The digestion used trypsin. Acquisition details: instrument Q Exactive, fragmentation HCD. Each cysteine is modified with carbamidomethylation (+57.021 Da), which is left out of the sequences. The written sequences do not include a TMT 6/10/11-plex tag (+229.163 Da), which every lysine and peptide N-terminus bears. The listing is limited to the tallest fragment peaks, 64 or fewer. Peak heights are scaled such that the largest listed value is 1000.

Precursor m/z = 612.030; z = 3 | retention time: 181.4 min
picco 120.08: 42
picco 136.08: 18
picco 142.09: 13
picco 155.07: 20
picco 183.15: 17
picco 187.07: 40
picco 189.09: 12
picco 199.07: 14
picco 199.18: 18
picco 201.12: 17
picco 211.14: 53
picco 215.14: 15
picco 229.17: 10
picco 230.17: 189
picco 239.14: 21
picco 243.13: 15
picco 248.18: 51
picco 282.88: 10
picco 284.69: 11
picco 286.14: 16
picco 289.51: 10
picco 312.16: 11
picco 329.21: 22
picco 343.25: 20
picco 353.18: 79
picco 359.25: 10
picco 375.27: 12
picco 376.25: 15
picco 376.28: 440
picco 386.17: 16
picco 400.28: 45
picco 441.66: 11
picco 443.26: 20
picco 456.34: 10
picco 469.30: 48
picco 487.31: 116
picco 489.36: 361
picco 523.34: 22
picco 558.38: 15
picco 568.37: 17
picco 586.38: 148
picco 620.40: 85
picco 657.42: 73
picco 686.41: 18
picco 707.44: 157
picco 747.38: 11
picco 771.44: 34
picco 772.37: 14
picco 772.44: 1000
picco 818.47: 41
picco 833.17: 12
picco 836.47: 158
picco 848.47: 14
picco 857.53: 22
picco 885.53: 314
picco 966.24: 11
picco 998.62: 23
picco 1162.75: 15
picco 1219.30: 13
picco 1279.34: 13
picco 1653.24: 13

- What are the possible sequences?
  GLSVADLIESMLK (prob. 99%)

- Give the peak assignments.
  187.07 (int(AD)), 201.12 (int(LS)), 215.14 (int(IE-CO)), 230.17 (whole tag), 243.13 (int(IE)), 286.14 (int(VAD)), 359.25 (y(1)-NH3), 376.28 (y(1)), 400.28 (b(2)), 469.30 (b(3)-H2O), 487.31 (b(3)), 489.36 (y(2)), 558.38 (a(4)), 568.37 (b(4)-H2O), 586.38 (b(4)), 620.40 (y(3)), 657.42 (b(5)), 707.44 (y(4)), 772.44 (b(6)), 818.47 (y(5)-H2O), 836.47 (y(5)), 857.53 (a(7)), 885.53 (b(7)), 998.62 (b(8))